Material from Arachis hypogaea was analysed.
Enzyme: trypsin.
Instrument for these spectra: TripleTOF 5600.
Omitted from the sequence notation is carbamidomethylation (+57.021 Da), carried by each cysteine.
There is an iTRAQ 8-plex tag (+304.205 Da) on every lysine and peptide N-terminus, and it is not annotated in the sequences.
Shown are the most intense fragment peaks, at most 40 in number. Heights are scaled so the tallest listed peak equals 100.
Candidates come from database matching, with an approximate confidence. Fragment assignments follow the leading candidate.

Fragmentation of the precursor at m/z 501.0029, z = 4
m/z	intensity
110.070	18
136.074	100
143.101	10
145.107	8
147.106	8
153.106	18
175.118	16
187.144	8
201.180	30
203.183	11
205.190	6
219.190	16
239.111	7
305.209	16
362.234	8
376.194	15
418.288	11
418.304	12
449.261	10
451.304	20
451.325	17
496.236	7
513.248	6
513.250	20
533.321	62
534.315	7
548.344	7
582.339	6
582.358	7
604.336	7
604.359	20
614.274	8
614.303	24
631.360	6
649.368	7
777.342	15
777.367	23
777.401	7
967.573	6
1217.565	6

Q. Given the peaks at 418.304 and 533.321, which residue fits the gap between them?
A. Observed difference: 115.017. Matching residue: aspartate (D). Residue mass: 115.027.

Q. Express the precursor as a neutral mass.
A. The m/z less the proton mass (1.00728), all multiplied by 4, is 1999.982 Da.

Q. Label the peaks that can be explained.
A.
imm H	110.070
imm Y	136.074
y_1	175.118
y_3	376.194
b_1	418.304
y_4-17	496.236
y_4	513.250
b_2	533.321
b_3	604.359
y_5	614.303
y_6	777.367
y_10-17	1217.565

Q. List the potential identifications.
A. IDAYQDTLYTHSNR (firm)